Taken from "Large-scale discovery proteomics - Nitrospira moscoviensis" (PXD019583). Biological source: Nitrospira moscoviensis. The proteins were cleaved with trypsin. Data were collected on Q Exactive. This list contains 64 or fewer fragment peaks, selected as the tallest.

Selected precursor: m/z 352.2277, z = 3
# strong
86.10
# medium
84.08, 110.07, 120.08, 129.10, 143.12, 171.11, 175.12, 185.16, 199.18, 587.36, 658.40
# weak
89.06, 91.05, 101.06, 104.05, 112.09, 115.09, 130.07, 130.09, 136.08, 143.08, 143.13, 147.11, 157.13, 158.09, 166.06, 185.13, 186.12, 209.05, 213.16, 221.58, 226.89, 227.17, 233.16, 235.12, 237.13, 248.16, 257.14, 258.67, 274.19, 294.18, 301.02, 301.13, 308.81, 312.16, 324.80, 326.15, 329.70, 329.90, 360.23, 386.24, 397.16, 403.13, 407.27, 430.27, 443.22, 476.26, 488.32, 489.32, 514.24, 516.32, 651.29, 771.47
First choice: AVILAAGVGKR
Assignment confidence: almost certain
Monoisotopic mass: 1053.6659 Da; Precursor error: -4.3 ppm; Share of listed intensity explained: 61%; Bonds covered: 7 of 10; Protein: Putative Sugar nucleotidyltransferase (NITMOv2_0604, A0A0K2G7Y4); Location: 3-13; Protein's organism: Nitrospira moscoviensis; Precursor neutral mass: 1053.661 Da; Residues whose order the peaks leave open: A1-V2, G7-V8, G9-K10
Annotation: {"L/I immonium": 86.10, "a2": 143.12, "y7": 658.40, "internal IL-CO": 199.18, "y6": 587.36, "y1": 175.12, "K-NH3 immonium": 84.08, "b2": 171.11, "internal VI-CO": 185.16, "y5": 516.32, "internal IL": 227.17, "internal LA-CO": 157.13, "y3": 360.23, "y8": 771.47, "y7^2": 329.70, "y5^2": 258.67, "internal LA": 185.13, "y6^2": 294.18, "internal AA-CO": 115.09, "y8^2": 386.24, "R-NH3 immonium": 112.09, "internal AA": 143.08, "internal VI": 213.16, "internal GK": 186.12, "y1-NH3": 158.09}